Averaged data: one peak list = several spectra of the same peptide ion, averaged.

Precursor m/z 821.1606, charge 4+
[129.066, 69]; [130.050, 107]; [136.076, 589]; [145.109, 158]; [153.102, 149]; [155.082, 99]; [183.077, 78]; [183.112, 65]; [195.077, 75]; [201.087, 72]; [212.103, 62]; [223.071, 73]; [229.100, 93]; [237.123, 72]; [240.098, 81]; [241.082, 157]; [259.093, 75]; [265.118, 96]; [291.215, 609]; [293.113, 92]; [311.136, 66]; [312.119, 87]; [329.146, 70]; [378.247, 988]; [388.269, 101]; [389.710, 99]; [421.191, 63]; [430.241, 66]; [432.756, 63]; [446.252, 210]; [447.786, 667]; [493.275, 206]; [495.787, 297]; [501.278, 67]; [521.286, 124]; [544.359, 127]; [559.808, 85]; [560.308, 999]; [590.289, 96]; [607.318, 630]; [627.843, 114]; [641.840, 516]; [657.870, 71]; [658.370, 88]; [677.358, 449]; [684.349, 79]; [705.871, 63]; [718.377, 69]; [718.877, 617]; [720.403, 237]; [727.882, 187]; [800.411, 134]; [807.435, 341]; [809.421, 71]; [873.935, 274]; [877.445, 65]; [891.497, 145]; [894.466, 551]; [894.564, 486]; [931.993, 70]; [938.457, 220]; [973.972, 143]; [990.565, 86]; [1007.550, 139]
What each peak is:
| m/z | ion |
|---|---|
| 291.215 | y1 +K(+144.10) |
| 378.247 | y2 +S |
| 493.275 | y3 +D |
| 607.318 | y4 +N |
| 720.403 | y5 +L |
| 807.435 | y6 +S |
| 894.466 | y7 +S |
| 1007.550 | y8 +I |
| 389.710 | b5^2+ |
| 891.497 | b6 +I |
| 446.252 | b6^2+ |
| 990.565 | b7 +V |
| 495.787 | b7^2+ |
| 560.308 | b8^2+ +E |
| 641.840 | b9^2+ +Y |
| 677.358 | b10^2+ +A |
| 727.882 | b11^2+ +T |
| 809.421 | b12^2+ +Y |
| 873.935 | b13^2+ +E |
| 938.457 | b14^2+ +E |
| 973.972 | b15^2+ +A |
| 590.289 | y4-17 |
| 877.445 | y7-17 |
| 718.877 | b11-18^2+ |
| 800.411 | b12-18^2+ |
| 183.077 | internal EA-18 |
| 201.087 | internal EA |
| 237.123 | internal TY-28 |
| 241.082 | internal EE-18 |
| 259.093 | internal EE |
| 265.118 | internal TY |
| 293.113 | internal EY |
| 311.136 | internal EAQ-18 |
| 329.146 | internal EAQ |
| 136.076 | imm(Y) |
| 145.109 | whole tag |
Assignment: (+144.10)-SK(+144.10)GC(+57.02)GIVEYATYEEAQEAISSLNDSK(+144.10), almost certain
Modified residues: an iTRAQ 4-plex tag on the N-terminus, an iTRAQ 4-plex tag on K2, carbamidomethylation on C4 and an iTRAQ 4-plex tag on K26
Formula: C132[13C]9H225N34[15N]3O50S
Explained intensity: 75%
Residues the ladder does not order: S1-G5, Q16-A18

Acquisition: The analysed material came from Plasmodium falciparum. Fragmentation was done with HCD.